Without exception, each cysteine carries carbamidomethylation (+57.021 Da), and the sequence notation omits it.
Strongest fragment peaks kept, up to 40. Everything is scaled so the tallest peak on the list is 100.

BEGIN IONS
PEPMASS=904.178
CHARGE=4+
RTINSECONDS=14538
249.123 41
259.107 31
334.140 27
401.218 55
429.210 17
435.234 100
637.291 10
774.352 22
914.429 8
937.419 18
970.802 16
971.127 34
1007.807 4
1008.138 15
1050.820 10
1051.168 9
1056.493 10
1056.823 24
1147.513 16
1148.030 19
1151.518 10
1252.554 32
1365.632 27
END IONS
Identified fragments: 435.23 [y3 +PYR]; 637.29 [y5 +SD]; 774.35 [y6 +H]; 937.42 [y7 +Y]; 1151.52 [y9 +DV]; 1252.55 [y10 +T]; 1365.63 [y11 +L]; 1147.51 [y19²⁺]; 970.80 [y25³⁺]; 1056.49 [y27³⁺ +EQ]; 334.14 [b3 +EFG]; 259.11 [b2-H2O]; 429.21 [b4-H2O]; 249.12 [a2]; 1056.82 [y27³⁺ 13C]
Assignment: EFGIEQGLMTTIHAYTNDQVLTDVYHSDPYR [0.90]
Mods: none | Chemical formula: C160H237N41O53S | Monoisotopic mass: 3612.6831 Da | Matched intensity: 72% | Protein match: Glyceraldehyde-3-phosphate dehydrogenase (gapA, Q88P44) | Residues: 169-199 | Species: Pseudomonas putida | Precursor neutral mass: 3612.683 Da

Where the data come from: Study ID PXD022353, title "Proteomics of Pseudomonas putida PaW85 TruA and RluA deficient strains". Biological source: Pseudomonas putida KT2440. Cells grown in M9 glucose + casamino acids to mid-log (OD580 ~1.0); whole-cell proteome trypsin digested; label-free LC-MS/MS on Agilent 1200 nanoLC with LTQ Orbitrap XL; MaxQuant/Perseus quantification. Sample conditions: strain: PaW85 (KT2440 isogenic); material: whole cells; genotype: rluA deletion; medium: M9 glucose + casamino acids; time: mid-log phase. The digesting enzyme was trypsin. Instrument of acquisition: LTQ Orbitrap XL.